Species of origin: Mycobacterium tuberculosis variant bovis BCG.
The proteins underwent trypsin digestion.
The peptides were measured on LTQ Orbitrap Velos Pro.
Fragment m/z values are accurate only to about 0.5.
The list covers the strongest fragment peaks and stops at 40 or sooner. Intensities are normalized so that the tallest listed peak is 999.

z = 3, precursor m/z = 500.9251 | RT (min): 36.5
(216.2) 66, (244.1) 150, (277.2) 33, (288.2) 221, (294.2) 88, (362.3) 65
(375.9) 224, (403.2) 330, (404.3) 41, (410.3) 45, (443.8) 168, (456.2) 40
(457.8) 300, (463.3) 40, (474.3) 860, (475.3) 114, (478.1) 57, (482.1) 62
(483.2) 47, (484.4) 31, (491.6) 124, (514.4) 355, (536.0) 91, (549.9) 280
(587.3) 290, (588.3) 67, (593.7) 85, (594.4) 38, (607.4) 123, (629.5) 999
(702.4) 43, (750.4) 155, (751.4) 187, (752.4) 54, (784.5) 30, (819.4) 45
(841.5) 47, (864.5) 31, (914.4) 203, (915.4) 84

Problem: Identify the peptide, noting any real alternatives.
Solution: GWADHLAYLADIR, probability 0.99

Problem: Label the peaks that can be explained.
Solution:
- 629.5: y11²⁺
- 474.3: y4
- 514.4: b9²⁺
- 403.2: y3
- 457.8: b8²⁺
- 587.3: y5
- 549.9: b10²⁺
- 375.9: y6²⁺
- 288.2: y2
- 914.4: b8
- 751.4: b7
- 750.4: y6
- 244.1: b2
- 607.4: b11²⁺
- 475.3: y4+i
- 294.2: y5²⁺
- 593.7: y10²⁺
- 915.4: b8+i
- 588.3: y5+i
- 216.2: a2
- 752.4: b7+i
- 404.3: y3+i
- 456.2: y4-H2O

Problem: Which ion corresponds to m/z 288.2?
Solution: The annotation at m/z 288.2 is y2, which stands for the last 2 residues (IR), charge 1+.

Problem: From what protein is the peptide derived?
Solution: Protein translocase subunit SecA 2 (secA2, P9WGP3), residues 708 to 720.

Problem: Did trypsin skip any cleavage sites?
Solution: No.